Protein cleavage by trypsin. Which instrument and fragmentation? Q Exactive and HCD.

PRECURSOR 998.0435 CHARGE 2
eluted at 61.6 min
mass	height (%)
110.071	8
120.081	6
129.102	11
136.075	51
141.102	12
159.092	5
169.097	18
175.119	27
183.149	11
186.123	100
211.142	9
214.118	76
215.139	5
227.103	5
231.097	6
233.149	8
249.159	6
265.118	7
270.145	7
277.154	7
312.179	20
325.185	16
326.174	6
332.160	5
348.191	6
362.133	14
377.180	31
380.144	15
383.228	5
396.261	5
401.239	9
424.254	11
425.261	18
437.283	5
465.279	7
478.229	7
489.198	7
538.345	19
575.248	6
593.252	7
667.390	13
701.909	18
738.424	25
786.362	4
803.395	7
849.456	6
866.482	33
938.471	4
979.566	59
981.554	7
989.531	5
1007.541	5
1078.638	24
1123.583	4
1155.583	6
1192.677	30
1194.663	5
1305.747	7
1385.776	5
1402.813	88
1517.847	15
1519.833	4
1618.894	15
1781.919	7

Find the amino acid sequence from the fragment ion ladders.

Converting the precursor at m/z 998.0435 (2+) to neutral mass gives 1994.072 Da.

y series (read from the C-terminus; start 19.018, water plus a proton):
y1 175.119: +156.101 = R
y2 312.179: +137.060 = H
y3 425.261: +113.082 = L/I
y4 538.345: +113.084 = L/I
y5 667.390: +129.045 = E
y6 738.424: +71.034 = A
y7 866.482: +128.058 = Q
y8 979.566: +113.084 = L/I
y9 1078.638: +99.072 = V
y10 1192.677: +114.039 = N
y11 1305.747: +113.070 = L/I
y12 1402.813: +97.066 = P
y13 1517.847: +115.034 = D
y14 1618.894: +101.047 = T
From the last y ion to the intact peptide (MH+): 376.19 = an unread stretch

b series (read from the N-terminus; start 1.007, a proton):
b2 214.118: +213.111 = possibly G + R, or N + V (order not shown)
b3 377.180: +163.062 = Y
b4 478.229: +101.049 = T
b5 593.252: +115.023 = D
b7 803.395: +210.143 = possibly L/I + P (order not shown)

That gives [213.111]YTDPLNVLQAELLHR; these steps do not settle the rest. L = Leu or Ile.

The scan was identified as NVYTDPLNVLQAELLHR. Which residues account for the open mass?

213.111 = NV (calculated 213.111)
Total: 1994.059 Da calculated, 1994.072 Da from the precursor.

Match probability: 90%
Peak annotations: 186.123 is a2, 1402.813 is y12, 214.118 is b2, 979.566 is y8, 136.075 is imm Y, 866.482 is y7, 377.180 is b3, 1192.677 is y10, 175.119 is y1, 738.424 is y6, 1078.638 is y9, 312.179 is y2, 538.345 is y4, 425.261 is y3, 701.909 is y12^2, 325.185 is int PLN, 1618.894 is y14, 1517.847 is y13, 380.144 is int YTD, 362.133 is int YTD-H2O, 667.390 is y5, 424.254 is int PLNV, 183.149 is int PL-CO, 211.142 is int PL, 110.071 is imm H, 265.118 is int YT, 478.229 is b4, 593.252 is b5, 803.395 is b7, 1305.747 is y11, 849.456 is y7-NH3, 575.248 is b5-H2O, 1385.776 is y12-NH3, 989.531 is precursor-NH3^2, 786.362 is b7-NH3